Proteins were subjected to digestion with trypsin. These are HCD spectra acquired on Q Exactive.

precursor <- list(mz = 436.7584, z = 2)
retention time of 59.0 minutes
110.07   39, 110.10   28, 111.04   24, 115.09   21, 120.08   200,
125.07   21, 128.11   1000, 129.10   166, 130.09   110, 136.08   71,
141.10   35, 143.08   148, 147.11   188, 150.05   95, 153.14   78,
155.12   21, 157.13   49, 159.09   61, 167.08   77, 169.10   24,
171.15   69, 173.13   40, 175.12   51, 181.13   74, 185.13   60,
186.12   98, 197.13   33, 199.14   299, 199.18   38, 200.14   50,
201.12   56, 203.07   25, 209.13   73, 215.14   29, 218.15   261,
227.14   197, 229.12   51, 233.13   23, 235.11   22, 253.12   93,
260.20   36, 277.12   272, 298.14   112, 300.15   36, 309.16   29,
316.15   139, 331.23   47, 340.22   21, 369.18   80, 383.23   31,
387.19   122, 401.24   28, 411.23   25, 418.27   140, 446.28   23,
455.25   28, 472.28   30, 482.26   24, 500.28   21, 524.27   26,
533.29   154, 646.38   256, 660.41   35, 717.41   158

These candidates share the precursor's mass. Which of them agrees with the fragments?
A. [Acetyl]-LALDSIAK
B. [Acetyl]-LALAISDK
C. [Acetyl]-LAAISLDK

A fits best. Matched b and y ions: 10 for A, 6 for B and 4 for C.

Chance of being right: 0.85
Peak labels: a1 = 128.11; y1-H2O = 129.10; y1-NH3 = 130.09; y1 = 147.11; int AL-CO = 157.13; int AL = 185.13; a2 = 199.14; y2-H2O = 200.14; y2-NH3 = 201.12; int DS = 203.07; b2-H2O = 209.13; y2 = 218.15; b2 = 227.14; int LD = 229.12; int LDS-H2O = 298.14; int ALD = 300.15; int LDS = 316.15; y3 = 331.23; b3 = 340.22; int ALDS = 387.19; y4-NH3 = 401.24; y4 = 418.27; b4 = 455.25; b5-H2O = 524.27; y5 = 533.29; y6 = 646.38; y7 = 717.41